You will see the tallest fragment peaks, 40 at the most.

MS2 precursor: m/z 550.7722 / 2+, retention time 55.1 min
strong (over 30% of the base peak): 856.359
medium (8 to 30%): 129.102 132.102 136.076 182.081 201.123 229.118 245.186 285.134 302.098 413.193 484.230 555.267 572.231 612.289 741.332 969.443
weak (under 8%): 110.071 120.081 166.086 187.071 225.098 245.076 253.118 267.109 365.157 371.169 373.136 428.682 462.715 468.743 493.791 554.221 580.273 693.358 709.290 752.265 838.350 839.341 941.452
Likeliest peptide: FHQAAGEDLL, 99%
Elemental formula: C49H73N13O16 | Explained intensity: 77% | Cleavages seen: 8 of 9 | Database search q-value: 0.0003 | Protein match: Utrophin (UTRN, P46939) | Location: 3389-3398 | Precursor neutral mass: 1099.530 Da
Explained peaks: y1 (132.10) | y2 (245.19) | b2 (285.13) | b3 (413.19) | b4 (484.23) | b5 (555.27) | b6 (612.29) | b7 (741.33) | b7++ (371.17) | b8 (856.36) | b8++ (428.68) | b9 (969.44) | b8-H2O (838.35) | a9 (941.45) | internal-GE (187.07) | internal-DL-CO (201.12) | internal-DL (229.12) | internal-ED (245.08) | internal-GED (302.10) | internal-AGED (373.14) | imm H (110.07) | imm F (120.08)

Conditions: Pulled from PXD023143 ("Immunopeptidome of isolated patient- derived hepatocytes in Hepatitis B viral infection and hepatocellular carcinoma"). Sampled organism(s): Homo sapiens. Sample conditions: extract: HLA-I bound peptides (immunoprecipitation). Data were acquired on peptides that had not been treated with a protease. Spectra were recorded on Orbitrap Fusion Lumos using HCD fragmentation.